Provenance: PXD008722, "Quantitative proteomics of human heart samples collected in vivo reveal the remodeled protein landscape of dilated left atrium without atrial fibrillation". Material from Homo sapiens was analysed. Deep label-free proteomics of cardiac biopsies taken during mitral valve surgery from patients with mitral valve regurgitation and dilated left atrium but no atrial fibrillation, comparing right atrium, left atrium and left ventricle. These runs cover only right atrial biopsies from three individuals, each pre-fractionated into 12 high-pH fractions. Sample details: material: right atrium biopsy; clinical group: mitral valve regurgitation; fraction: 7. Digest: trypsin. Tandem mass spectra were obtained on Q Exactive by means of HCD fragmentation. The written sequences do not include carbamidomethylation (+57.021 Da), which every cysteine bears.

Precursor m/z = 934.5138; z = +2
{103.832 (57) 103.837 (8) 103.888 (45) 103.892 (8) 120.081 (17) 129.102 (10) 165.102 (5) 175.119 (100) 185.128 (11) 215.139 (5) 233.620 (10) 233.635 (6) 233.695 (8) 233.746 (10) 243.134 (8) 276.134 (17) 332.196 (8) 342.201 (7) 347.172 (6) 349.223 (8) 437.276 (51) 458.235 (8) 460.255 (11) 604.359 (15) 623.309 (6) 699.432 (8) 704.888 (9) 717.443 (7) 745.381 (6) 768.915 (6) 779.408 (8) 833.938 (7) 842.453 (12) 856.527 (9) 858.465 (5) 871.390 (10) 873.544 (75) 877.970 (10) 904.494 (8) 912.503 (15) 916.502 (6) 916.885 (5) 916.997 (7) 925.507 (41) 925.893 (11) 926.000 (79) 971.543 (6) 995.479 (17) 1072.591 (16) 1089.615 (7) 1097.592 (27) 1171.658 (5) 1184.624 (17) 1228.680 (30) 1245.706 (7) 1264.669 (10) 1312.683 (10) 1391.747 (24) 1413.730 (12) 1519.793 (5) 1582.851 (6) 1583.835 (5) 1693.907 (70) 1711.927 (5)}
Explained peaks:
y(1)	175.12
p-NH3++	926.00
y(7)	873.54
b(15)	1693.91
p-H2O++	925.51
y(11)-NH3	1228.68
y(12)-NH3	1391.75
b(9)	995.48
Imm-F	120.08
FQ internal	276.13
y(9)-NH3	1072.59
y(5)	604.36
y(14)++	842.45
b(4)	460.26
b(2)	185.13
y(15)++	877.97
b(11)	1264.67
y(12)++	704.89
b(3)	332.20
b(7)	779.41
y(14)-NH3++	833.94
y(11)	1245.71
y(9)	1089.62
AFQ internal	347.17
y(8)-NH3	971.54
y(13)++	768.92
y(13)-NH3	1519.79
y(10)-NH3	1171.66
Ranking:
1) IAFQYGVTDLRGMLKR 0.99
Mods: none
Molecular formula: C84H138N24O22S
Theoretical neutral mass: 1867.0138 Da
Precursor error: -0.4 ppm
Share of listed intensity explained: 59%
Bonds covered: 9 of 15
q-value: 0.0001
Organism: Homo sapiens
Observed mass: 1867.013 Da
Stretches of unproven order: G6-V7, T8-D9, L10-R11, G12-K15